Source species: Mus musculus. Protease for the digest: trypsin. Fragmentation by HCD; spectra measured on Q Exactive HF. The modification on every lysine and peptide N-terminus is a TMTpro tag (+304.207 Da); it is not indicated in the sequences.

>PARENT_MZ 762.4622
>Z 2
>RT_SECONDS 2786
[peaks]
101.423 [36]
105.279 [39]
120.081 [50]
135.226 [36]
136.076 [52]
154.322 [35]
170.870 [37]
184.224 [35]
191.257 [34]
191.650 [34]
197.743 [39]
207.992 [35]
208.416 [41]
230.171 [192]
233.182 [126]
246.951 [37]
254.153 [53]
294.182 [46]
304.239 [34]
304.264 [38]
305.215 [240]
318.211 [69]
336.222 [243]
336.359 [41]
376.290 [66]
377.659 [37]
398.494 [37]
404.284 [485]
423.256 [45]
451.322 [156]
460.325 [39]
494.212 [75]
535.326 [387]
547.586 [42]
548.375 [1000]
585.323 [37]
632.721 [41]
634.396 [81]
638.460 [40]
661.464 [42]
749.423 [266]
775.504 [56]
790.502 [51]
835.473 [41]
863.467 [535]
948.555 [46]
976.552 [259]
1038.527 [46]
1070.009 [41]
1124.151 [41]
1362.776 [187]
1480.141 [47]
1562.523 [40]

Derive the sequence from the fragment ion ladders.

Precursor: m/z 762.4622; charge: 2+; neutral mass: 1522.910 Da.

y-ion ladder, read starting at the C-terminus, from H2O plus a proton (19.018):
y1 451.322: +432.304 = K(+304.21)
y2 548.375: +97.053 = P
y3 661.464: +113.089 = L/I
y4 775.504: +114.040 = N
Remaining mass between the last y ion and MH+: 748.41 = a gap that this step does not resolve

Stepping through the b ions from the N-terminus, beginning from a proton (1.007):
b1 404.284: +403.277 = V with the terminal +304.21
b2 535.326: +131.042 = M
b3 634.396: +99.070 = V
b4 749.423: +115.027 = D
b5 863.467: +114.044 = N
b6 976.552: +113.085 = L/I
Step from the final b ion to the whole peptide (MH+ - H2O): 529.35 = a gap consistent with K(+304.21) + P

This spectrum was matched to VMVDNIPK, which has a computed mass of 1522.904 Da. These steps cannot tell L from I.

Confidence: 0.99
Peak labels: y(1) = 451.32 | y(2) = 548.38 | y(3) = 661.46 | y(4) = 775.50 | b(1) = 404.28 | b(2) = 535.33 | b(3) = 634.40 | b(4) = 749.42 | b(5) = 863.47 | b(6) = 976.55 | a(1) = 376.29 | a(5) = 835.47 | a(6) = 948.56 | intact tag = 305.22